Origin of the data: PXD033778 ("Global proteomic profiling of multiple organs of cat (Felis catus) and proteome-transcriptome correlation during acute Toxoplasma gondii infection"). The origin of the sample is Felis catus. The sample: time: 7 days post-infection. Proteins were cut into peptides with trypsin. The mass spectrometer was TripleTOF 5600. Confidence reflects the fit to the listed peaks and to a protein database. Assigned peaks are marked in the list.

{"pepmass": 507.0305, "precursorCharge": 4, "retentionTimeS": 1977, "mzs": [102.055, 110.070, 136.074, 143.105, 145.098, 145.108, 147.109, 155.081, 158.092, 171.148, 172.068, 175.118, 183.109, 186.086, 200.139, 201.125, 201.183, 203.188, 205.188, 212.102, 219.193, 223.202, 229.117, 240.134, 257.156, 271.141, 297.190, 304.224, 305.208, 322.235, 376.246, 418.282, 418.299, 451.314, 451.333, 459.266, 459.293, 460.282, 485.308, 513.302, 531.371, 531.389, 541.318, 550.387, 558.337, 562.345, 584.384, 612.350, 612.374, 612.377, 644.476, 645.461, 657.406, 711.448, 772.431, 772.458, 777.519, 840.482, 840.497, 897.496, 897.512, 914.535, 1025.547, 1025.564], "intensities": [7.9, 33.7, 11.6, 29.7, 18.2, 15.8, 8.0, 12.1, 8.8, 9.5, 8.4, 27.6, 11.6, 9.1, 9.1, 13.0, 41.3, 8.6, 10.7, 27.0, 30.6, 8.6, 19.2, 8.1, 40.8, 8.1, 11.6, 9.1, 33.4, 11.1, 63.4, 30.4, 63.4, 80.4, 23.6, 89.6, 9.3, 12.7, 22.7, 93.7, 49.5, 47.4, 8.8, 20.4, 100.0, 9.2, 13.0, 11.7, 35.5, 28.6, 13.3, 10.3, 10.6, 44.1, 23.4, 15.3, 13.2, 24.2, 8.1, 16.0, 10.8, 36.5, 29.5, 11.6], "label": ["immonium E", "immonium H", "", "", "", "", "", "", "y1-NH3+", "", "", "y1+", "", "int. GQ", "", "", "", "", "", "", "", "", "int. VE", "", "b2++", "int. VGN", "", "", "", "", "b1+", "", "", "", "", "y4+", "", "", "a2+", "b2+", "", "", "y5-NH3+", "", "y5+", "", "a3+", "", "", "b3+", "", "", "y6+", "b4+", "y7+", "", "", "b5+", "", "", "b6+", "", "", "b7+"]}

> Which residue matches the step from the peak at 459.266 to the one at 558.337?
The step is 99.071; valine (V) has residue mass 99.068 and matches it.

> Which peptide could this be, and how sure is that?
{"[iTRAQ8plex]-AHVVEGQVEDVVGNLR": "almost certain"}

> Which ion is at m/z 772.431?
The peak at m/z 772.431 is assigned to y7+, which represents the last 7 residues (DVVGNLR), charge 1+.

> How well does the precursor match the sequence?
Theoretical m/z 507.0312; mass error -1.4 ppm.